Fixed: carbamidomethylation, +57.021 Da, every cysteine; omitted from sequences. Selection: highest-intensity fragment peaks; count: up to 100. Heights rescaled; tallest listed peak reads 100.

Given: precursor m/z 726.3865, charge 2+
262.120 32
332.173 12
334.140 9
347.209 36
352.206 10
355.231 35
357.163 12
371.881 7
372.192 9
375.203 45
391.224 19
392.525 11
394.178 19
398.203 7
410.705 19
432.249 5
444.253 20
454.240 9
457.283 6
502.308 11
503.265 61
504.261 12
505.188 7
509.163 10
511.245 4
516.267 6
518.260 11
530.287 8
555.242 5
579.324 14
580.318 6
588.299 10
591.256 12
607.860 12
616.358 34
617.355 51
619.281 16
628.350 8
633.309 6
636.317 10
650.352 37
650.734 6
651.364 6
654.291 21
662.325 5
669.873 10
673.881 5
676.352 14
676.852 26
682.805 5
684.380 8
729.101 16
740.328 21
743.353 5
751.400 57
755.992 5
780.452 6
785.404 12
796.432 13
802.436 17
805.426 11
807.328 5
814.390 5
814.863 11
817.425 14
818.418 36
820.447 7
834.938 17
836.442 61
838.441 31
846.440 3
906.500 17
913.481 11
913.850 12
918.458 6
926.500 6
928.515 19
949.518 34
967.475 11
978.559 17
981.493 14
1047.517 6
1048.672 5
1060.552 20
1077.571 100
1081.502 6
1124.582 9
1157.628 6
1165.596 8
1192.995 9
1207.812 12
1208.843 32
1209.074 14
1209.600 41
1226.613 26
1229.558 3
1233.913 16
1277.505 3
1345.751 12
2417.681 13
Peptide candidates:
#1 [Carbamyl]-AFIQLWAFDAVK | 90%
Mods: carbamylation on the N-terminus
Calculated monoisotopic mass: 1450.7609 Da
Precursor mass error: -1.7 ppm
Intensity explained: 35%
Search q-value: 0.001
Protein match: Protein AMBP (AMBP, P02760)
Species: Homo sapiens
Precursor neutral mass: 1450.758 Da
Residues whose order the peaks leave open: A1-F2, D9-K12
Identified fragments:
262.120,b2
334.140,internal-AFD
347.209,a3
375.203,b3
432.249,y4
502.308,internal-FIQL
503.265,b4
530.287,y9-H2O 2+
579.324,y5
616.358,b5
650.352,y6
785.404,b6-NH3
802.436,b6
818.418,y7-H2O
836.442,y7
949.518,y8
1060.552,y9-NH3
1077.571,y9

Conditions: Organism(s): Homo sapiens. Proteins were digested with trypsin. Run on maXis.